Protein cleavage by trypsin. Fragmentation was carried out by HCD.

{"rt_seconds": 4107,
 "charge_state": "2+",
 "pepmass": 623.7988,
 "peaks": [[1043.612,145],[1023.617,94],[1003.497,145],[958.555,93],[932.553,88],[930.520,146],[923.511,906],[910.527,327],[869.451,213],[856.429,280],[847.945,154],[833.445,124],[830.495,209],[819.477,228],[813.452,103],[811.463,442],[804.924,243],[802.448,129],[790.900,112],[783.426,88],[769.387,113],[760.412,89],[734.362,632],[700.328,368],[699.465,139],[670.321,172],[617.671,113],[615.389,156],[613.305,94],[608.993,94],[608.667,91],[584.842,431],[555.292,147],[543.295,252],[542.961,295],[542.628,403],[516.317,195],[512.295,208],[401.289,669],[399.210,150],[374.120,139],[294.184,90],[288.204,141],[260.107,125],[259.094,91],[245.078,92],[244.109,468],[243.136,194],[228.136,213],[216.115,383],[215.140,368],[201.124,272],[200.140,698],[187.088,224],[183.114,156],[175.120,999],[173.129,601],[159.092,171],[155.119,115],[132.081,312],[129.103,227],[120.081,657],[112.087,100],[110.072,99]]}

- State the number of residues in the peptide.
  Number of residues: 10.

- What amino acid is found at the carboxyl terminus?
  Lysine (K)

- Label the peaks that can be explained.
  294.184 -> y2 +FK, 555.292 -> y4 +FN, 670.321 -> y5 +D, 769.387 -> y6 +V, 856.429 -> y7 +S, 1003.497 -> y8 +F, 244.109 -> b2 +GW, 129.103 -> y1-H2O, 216.115 -> a2, 120.081 -> immonium F, 159.092 -> immonium W

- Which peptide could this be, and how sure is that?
  * GWFSVDFNFK	secure, 99%

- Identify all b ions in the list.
  b2.